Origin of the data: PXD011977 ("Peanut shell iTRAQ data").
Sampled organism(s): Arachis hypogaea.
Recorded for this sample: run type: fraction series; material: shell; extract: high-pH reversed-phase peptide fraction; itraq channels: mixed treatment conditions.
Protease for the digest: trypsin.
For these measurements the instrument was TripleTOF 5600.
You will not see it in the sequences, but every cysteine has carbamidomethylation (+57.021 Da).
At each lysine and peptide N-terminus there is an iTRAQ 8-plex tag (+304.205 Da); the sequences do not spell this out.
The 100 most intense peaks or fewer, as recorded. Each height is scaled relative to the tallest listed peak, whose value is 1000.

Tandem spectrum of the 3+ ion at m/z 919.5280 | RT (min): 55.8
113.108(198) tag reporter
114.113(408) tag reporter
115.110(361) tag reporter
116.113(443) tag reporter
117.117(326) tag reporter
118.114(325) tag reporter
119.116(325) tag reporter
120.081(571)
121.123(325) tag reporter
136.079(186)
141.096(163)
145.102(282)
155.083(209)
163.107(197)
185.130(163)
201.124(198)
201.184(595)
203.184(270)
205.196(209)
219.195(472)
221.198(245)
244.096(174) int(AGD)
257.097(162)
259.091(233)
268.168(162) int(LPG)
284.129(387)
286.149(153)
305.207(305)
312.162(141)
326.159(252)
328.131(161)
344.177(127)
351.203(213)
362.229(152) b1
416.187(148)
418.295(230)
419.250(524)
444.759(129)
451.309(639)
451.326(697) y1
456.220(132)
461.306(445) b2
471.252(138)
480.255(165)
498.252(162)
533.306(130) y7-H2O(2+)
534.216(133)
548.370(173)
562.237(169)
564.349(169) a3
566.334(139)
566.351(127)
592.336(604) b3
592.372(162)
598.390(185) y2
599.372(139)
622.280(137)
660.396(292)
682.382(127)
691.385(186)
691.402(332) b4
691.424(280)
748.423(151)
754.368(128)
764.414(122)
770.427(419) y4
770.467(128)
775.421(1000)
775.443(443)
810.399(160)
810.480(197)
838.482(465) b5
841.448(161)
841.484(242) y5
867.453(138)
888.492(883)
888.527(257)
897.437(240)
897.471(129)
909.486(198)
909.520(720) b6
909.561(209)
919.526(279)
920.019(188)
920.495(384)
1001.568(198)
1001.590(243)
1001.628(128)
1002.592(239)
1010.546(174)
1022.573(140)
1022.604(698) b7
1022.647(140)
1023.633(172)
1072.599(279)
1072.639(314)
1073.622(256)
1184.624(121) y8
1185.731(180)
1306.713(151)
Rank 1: GVMVFALPGEPGLTELAGDFK 99%
Modified residues: only the fixed ones; Calculated mass: 2755.5080 Da; Error: +19.6 ppm; Share of listed intensity explained: 32%; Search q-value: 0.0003